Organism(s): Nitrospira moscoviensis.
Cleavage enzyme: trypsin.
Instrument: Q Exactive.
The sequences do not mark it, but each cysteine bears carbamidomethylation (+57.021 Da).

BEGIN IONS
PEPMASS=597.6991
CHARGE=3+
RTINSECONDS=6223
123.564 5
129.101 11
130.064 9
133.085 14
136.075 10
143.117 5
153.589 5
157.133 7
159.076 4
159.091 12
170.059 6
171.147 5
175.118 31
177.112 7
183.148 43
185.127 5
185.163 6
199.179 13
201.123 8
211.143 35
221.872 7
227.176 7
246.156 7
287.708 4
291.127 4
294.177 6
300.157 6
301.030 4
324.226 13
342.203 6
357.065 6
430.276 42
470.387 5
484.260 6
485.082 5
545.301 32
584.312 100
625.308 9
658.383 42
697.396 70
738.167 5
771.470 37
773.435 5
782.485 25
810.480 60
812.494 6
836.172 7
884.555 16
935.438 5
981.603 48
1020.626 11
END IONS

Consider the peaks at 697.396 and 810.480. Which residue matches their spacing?
Spacing 113.084 -> leucine or isoleucine (L/I), residue mass 113.084.

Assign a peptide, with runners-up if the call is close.
RQLADILPLLLDAIAR - secure

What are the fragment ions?
157.133 LA-CO internal, 175.118 y1, 183.148 LP-CO internal, 185.127 LA internal, 199.179 IL-CO internal, 211.143 LP internal, 227.176 IL internal, 246.156 y2, 300.157 LAD internal, 324.226 ILP internal, 342.203 DIL internal, 430.276 y4, 545.301 y5, 584.312 b5, 658.383 y6, 697.396 b6, 771.470 y7, 782.485 a7, 810.480 b7, 884.555 y8, 981.603 y9